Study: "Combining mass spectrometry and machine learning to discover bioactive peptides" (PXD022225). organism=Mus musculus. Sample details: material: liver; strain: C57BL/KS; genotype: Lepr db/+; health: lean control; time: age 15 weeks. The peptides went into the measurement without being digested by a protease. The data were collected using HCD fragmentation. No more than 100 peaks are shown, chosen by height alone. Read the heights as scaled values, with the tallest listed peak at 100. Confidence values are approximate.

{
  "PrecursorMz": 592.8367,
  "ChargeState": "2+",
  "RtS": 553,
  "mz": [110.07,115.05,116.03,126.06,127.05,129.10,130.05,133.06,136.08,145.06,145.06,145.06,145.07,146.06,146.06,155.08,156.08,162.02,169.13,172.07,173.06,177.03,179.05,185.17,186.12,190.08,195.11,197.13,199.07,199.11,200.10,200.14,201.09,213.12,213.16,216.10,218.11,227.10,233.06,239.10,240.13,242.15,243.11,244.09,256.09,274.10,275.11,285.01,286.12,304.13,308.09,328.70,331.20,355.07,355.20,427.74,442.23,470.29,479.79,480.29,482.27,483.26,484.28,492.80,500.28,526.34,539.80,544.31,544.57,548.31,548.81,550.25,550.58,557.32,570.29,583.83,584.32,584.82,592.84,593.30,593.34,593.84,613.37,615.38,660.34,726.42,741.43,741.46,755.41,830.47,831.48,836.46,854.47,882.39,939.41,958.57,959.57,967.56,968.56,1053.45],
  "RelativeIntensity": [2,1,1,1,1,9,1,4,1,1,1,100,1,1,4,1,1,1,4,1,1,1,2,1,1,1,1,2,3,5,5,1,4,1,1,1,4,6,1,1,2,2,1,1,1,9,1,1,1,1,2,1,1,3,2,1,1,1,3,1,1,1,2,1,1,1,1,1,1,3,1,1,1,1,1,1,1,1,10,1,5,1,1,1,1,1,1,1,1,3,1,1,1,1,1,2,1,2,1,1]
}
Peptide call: PEKSQGKVLQA
Reliability: 0.99
Other candidates: none
Formula: C51H89N15O17; Monoisotopic mass: 1183.6561 Da; Precursor error: +2.3 ppm; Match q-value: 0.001; Neutral mass: 1183.659 Da
Annotated peaks:
  199.11 a2
  200.10 y2-H2O
  201.09 y2-NH3
  218.11 y2
  227.10 b2
  331.20 y3
  355.20 b3
  427.74 b8^2
  442.23 b4
  479.79 y9^2
  480.29 y9^2 13C
  484.28 b9^2
  539.80 b10-NH3^2
  544.31 y10^2
  548.31 b10^2
  548.81 b10^2 13C
  570.29 b5
  583.83 precursor-H2O^2
  584.32 precursor-NH3^2
  584.82 precursor-NH3^2 13C
  592.84 precursor^2
  593.34 precursor^2 13C
  593.84 precursor^2 13C2
  615.38 y6
  726.42 y7-NH3
  755.41 b7
  830.47 y8
  831.48 y8 13C
  836.46 b8-H2O
  854.47 b8
  958.57 y9
  959.57 y9 13C
  967.56 b9
  968.56 b9 13C